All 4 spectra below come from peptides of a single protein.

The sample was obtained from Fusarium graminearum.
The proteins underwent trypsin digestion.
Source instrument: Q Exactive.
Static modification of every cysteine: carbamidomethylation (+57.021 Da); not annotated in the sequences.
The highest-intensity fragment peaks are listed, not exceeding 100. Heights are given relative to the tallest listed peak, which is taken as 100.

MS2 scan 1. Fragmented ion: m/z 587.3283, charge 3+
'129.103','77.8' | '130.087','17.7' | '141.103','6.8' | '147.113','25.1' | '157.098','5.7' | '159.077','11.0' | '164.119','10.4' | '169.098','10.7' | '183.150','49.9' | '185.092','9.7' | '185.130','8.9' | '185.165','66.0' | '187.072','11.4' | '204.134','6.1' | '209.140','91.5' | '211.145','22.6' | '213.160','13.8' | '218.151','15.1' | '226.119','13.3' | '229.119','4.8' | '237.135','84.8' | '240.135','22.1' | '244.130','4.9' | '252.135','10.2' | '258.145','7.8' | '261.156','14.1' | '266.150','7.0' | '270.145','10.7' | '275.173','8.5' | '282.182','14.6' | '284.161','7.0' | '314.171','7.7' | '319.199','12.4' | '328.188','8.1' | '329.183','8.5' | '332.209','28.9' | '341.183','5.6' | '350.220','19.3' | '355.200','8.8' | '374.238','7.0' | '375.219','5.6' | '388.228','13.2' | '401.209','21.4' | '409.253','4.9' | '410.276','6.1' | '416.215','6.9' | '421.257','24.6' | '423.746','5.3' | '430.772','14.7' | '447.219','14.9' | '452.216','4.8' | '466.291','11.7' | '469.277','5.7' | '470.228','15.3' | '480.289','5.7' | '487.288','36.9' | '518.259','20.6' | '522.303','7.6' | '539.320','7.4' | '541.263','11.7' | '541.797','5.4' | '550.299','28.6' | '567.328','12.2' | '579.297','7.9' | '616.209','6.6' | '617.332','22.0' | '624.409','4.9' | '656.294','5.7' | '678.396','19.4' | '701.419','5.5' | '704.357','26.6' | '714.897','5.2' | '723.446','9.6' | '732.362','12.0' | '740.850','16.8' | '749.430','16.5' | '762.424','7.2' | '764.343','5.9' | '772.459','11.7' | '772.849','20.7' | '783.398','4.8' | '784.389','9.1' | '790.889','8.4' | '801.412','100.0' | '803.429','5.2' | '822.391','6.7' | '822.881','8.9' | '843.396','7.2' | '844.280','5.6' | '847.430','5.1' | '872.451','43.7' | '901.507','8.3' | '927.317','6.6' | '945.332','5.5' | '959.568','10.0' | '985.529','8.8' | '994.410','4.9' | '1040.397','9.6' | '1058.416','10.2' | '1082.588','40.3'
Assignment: HVLAEKPIAPSVADANK - 99%
Annotation: 147.113 -> y1+, 261.156 -> y2+, 447.219 -> y4+, 518.259 -> y5+, 617.332 -> y6+, 704.357 -> y7+, 801.412 -> y8+, 401.209 -> y8++, 872.451 -> y9+, 985.529 -> y10+, 1082.588 -> y11+, 541.797 -> y11++, 762.424 -> y15++, 237.135 -> b2+, 350.220 -> b3+, 421.257 -> b4+, 550.299 -> b5+, 678.396 -> b6+, 388.228 -> b7++, 959.568 -> b9+, 480.289 -> b9++, 714.897 -> b14++, 129.103 -> y1-H2O+, 130.087 -> y1-NH3+, 244.130 -> y2-NH3+, 783.398 -> y8-H2O+, 784.389 -> y8-NH3+, 332.209 -> b3-H2O+, 209.140 -> a2+, 522.303 -> a5+, 141.103 -> internal-AP-CO, 157.098 -> internal-PS-CO, 159.077 -> internal-AD-CO, 169.098 -> internal-AP, 183.150 -> internal-PI-CO, 185.092 -> internal-PS, 185.130 -> internal-LA, 187.072 -> internal-AD, 211.145 -> internal-PI, 240.135 -> internal-EK-H2O, 258.145 -> internal-EK, 266.150 -> internal-PSV-H2O, 282.182 -> internal-PIA, 284.161 -> internal-PSV, 314.171 -> internal-LAE, 329.183 -> internal-AEK, 355.200 -> internal-EKP, 410.276 -> internal-KPIA, 470.228 -> internal-PSVAD, 541.263 -> internal-PSVADA
Probable co-eluting peptide: LVDEM[+15.9949]DHEATLPATAK (3+, m/z 586.29): 213.160 -> b2+, 218.151 -> y2+, 319.199 -> y3+, 328.188 -> b3+, 487.288 -> y5+, 701.419 -> y7+, 772.459 -> y8+, 901.507 -> y9+

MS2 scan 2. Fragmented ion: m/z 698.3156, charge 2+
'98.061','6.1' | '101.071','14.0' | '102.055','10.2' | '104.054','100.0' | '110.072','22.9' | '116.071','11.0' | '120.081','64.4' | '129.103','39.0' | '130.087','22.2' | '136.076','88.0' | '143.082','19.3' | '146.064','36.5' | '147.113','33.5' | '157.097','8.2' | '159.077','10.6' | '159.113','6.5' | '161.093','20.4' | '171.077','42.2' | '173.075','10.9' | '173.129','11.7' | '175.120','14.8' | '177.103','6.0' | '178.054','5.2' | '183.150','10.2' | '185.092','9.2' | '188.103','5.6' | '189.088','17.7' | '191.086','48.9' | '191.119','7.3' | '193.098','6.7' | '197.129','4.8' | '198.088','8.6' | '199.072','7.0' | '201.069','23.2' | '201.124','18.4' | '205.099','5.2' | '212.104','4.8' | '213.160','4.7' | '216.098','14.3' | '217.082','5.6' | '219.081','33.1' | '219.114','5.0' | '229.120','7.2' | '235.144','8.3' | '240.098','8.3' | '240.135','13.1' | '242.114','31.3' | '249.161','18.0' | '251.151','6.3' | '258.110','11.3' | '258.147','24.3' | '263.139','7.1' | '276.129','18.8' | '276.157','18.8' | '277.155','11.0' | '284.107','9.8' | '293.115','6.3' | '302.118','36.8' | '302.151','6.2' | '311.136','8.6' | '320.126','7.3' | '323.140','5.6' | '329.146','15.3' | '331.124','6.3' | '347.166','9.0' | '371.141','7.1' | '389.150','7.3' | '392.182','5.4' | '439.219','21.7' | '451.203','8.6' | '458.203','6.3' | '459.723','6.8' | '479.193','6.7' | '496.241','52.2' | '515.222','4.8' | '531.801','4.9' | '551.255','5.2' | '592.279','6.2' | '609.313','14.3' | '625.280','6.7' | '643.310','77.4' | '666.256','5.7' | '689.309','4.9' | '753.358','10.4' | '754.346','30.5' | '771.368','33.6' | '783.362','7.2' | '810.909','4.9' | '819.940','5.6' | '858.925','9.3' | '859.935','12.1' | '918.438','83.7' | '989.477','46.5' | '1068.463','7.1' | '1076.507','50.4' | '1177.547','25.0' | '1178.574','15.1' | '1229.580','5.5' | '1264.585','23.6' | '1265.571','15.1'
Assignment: MSTSAFQFGYEK - 99%
Annotation: 147.113 -> y1+, 276.157 -> y2+, 439.219 -> y3+, 496.241 -> y4+, 643.310 -> y5+, 771.368 -> y6+, 918.438 -> y7+, 459.723 -> y7++, 989.477 -> y8+, 1076.507 -> y9+, 1177.547 -> y10+, 1264.585 -> y11+, 219.081 -> b2+, 320.126 -> b3+, 129.103 -> y1-H2O+, 130.087 -> y1-NH3+, 258.147 -> y2-H2O+, 753.358 -> y6-H2O+, 754.346 -> y6-NH3+, 201.069 -> b2-H2O+, 302.118 -> b3-H2O+, 389.150 -> b4-H2O+, 191.086 -> a2+, 689.309 -> precursor-H2O++, 159.077 -> internal-SA, 161.093 -> internal-ST-CO, 171.077 -> internal-ST-H2O, 177.103 -> internal-FG-CO, 189.088 -> internal-ST, 191.119 -> internal-AF-CO, 205.099 -> internal-FG, 219.114 -> internal-AF, 293.115 -> internal-YE, 101.071 -> Q immonium, 102.055 -> E immonium, 104.054 -> M immonium, 120.081 -> F immonium, 136.076 -> Y immonium

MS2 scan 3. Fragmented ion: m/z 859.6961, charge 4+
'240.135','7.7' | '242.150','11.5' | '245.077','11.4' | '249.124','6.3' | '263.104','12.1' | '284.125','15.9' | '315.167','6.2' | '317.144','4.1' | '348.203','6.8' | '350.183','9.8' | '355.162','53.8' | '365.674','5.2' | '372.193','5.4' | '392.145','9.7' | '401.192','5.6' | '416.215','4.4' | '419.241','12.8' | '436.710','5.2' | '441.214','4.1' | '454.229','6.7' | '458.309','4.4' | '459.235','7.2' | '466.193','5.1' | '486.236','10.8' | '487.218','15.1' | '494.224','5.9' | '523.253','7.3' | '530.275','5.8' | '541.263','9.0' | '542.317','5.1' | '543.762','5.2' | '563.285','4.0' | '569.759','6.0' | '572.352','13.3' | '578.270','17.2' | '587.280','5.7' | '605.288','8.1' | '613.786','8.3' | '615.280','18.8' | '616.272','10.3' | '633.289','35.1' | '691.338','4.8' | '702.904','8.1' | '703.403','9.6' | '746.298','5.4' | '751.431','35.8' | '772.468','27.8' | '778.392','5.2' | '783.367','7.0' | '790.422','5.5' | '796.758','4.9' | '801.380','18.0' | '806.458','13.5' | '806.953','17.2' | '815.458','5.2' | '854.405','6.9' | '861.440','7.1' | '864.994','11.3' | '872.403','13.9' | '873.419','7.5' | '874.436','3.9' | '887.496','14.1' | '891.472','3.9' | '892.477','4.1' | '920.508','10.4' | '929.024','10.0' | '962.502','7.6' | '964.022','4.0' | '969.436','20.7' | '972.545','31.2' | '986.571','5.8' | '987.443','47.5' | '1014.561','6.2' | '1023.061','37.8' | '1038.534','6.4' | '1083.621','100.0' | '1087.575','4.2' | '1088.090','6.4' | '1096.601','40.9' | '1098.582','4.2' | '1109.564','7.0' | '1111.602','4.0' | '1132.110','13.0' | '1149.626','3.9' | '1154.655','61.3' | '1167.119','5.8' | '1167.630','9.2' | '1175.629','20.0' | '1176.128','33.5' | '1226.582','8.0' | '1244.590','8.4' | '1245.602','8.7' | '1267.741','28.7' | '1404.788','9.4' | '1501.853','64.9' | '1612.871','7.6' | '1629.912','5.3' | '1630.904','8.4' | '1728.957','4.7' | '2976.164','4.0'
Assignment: QLFDEPAADVSAFTSQVQPHLAPVDTVNAVIR - 99%
Annotation: 458.309 -> y4+, 572.352 -> y5+, 772.468 -> y7+, 887.496 -> y8+, 986.571 -> y9+, 1083.621 -> y10+, 542.317 -> y10++, 1154.655 -> y11+, 1267.741 -> y12+, 1404.788 -> y13+, 702.904 -> y13++, 1501.853 -> y14+, 751.431 -> y14++, 1629.912 -> y15+, 815.458 -> y15++, 864.994 -> y16++, 929.024 -> y17++, 972.545 -> y18++, 1023.061 -> y19++, 1096.601 -> y20++, 1132.110 -> y21++, 1175.629 -> y22++, 242.150 -> b2+, 633.289 -> b5+, 801.380 -> b7+, 987.443 -> b9+, 1244.590 -> b12+, 1612.871 -> y15-NH3+, 806.458 -> y15-H2O++, 806.953 -> y15-NH3++, 920.508 -> y17-NH3++, 964.022 -> y18-NH3++, 1014.561 -> y19-NH3++, 1088.090 -> y20-NH3++, 1167.119 -> y22-NH3++, 372.193 -> b3-NH3+, 486.236 -> b4-H2O+, 487.218 -> b4-NH3+, 615.280 -> b5-H2O+, 783.367 -> b7-H2O+, 854.405 -> b8-H2O+, 969.436 -> b9-H2O+, 1226.582 -> b12-H2O+, 240.135 -> internal-PAA, 245.077 -> internal-DE, 249.124 -> internal-FT, 263.104 -> internal-FD, 315.167 -> internal-SQV, 317.144 -> internal-TSQ, 348.203 -> internal-PHL, 355.162 -> internal-PAAD, 392.145 -> internal-FDE, 416.215 -> internal-TSQV, 419.241 -> internal-PHLA, 454.229 -> internal-PAADV, 541.263 -> internal-PAADVS, 703.403 -> y13++ iso1, 1167.630 -> y22-NH3++ iso1, 1176.128 -> y22++ iso1, 1245.602 -> b12+ iso1, 1630.904 -> y15+ iso1

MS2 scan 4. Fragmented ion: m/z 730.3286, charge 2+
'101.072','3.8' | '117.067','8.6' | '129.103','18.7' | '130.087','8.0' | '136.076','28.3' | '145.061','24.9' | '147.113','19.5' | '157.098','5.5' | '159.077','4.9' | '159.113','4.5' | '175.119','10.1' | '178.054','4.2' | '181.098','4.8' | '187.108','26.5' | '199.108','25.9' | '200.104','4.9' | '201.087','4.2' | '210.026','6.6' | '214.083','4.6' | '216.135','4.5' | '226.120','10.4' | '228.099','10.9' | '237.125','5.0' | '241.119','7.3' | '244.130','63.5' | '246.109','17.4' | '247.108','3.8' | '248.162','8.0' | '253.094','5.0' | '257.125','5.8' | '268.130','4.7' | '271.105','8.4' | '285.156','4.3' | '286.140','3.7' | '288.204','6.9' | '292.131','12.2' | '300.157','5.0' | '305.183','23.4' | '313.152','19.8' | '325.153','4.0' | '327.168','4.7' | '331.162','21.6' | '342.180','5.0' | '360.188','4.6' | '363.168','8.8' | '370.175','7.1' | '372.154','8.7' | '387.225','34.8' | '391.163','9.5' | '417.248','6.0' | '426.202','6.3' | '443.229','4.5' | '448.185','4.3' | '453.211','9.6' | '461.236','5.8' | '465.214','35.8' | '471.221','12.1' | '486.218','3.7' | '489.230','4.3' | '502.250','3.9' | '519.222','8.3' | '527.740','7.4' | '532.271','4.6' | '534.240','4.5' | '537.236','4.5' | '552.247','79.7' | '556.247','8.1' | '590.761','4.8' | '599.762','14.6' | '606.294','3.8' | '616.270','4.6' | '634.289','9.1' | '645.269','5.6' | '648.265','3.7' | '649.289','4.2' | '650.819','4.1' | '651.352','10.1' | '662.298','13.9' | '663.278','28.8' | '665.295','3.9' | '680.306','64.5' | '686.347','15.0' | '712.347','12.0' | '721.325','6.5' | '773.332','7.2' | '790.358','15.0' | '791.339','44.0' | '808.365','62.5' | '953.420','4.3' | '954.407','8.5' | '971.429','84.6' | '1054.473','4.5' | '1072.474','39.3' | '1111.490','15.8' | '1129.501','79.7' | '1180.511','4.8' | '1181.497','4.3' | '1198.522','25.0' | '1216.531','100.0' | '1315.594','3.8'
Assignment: SGVSGTYQQSCGTK - 99%
Annotation: 147.113 -> y1+, 248.162 -> y2+, 305.183 -> y3+, 465.214 -> y4+, 552.247 -> y5+, 680.306 -> y6+, 808.365 -> y7+, 971.429 -> y8+, 486.218 -> y8++, 1072.474 -> y9+, 1129.501 -> y10+, 1216.531 -> y11+, 1315.594 -> y12+, 145.061 -> b2+, 244.130 -> b3+, 331.162 -> b4+, 489.230 -> b6+, 129.103 -> y1-H2O+, 130.087 -> y1-NH3+, 448.185 -> y4-NH3+, 534.240 -> y5-H2O+, 662.298 -> y6-H2O+, 663.278 -> y6-NH3+, 790.358 -> y7-H2O+, 791.339 -> y7-NH3+, 953.420 -> y8-H2O+, 954.407 -> y8-NH3+, 1054.473 -> y9-H2O+, 527.740 -> y9-H2O++, 1111.490 -> y10-H2O+, 556.247 -> y10-H2O++, 1198.522 -> y11-H2O+, 599.762 -> y11-H2O++, 226.120 -> b3-H2O+, 313.152 -> b4-H2O+, 370.175 -> b5-H2O+, 471.221 -> b6-H2O+, 634.289 -> b7-H2O+, 117.067 -> a2+, 216.135 -> a3+, 461.236 -> a6+, 721.325 -> precursor-H2O++, 157.098 -> internal-GV, 159.077 -> internal-GT, 159.113 -> internal-VS-CO, 187.108 -> internal-VS, 228.099 -> internal-SGT-H2O, 246.109 -> internal-SGT, 257.125 -> internal-QQ, 292.131 -> internal-YQ, 101.072 -> Q immonium, 136.076 -> Y immonium

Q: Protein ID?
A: Gfo/Idh/MocA-like oxidoreductase N-terminal domain-containing protein (FUG_LOCUS477510, A0A2H3HBW3, Gibberella zeae).

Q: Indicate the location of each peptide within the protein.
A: HVLAEKPIAPSVADANK (108-124), QLFDEPAADVSAFTSQVQPHLAPVDTVNAVIR (209-240), SGVSGTYQQSCGTK (243-256), MSTSAFQFGYEK (257-268).

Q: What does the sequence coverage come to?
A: Coverage = 75/350 residues = 21%.